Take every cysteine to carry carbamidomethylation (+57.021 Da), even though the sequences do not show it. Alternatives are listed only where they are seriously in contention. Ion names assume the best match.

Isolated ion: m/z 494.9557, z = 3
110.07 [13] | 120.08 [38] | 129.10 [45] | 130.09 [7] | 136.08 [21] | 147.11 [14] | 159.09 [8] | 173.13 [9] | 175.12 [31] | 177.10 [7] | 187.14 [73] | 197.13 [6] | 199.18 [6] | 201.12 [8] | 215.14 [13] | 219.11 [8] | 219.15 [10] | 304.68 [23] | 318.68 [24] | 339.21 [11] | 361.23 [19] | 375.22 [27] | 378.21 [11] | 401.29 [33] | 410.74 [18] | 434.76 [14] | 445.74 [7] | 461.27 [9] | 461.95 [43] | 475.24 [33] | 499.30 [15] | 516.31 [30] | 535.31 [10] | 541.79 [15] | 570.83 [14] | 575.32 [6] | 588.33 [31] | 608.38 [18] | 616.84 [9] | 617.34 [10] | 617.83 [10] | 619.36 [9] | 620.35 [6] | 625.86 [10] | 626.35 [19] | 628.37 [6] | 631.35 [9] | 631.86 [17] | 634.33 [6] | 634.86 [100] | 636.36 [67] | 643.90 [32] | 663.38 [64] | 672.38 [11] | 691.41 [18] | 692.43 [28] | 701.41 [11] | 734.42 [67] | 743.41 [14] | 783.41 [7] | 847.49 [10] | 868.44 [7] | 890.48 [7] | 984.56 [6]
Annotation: 175.12: y1, 401.29: y3, 516.31: y4, 663.38: y5, 734.42: y6, 847.49: y7, 984.56: y8, 570.83: y9++, 634.86: y10++, 691.41: y11++, 461.27: y11+++, 215.14: b2, 499.30: b4, 636.36: b5, 318.68: b5++, 375.22: b6++, 410.74: b7++, 541.79: b9++, 625.86: y10-H2O++, 626.35: y10-NH3++, 197.13: b2-H2O, 187.14: a2, 219.11: internal AF, 535.31: internal IQRH, 110.07: imm. H, 120.08: imm. F
Best match: TIQRHLAFDILR
Confidence: 99%
Not ruled out: n/a
Elemental formula: C67H111N21O17
Calculated mass: 1481.8467 Da
Bond coverage: 10 of 11
Order not shown by the fragments: none

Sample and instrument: Experimental condition: run type: standard. Acquired with HCD fragmentation. Source: synthetic peptides.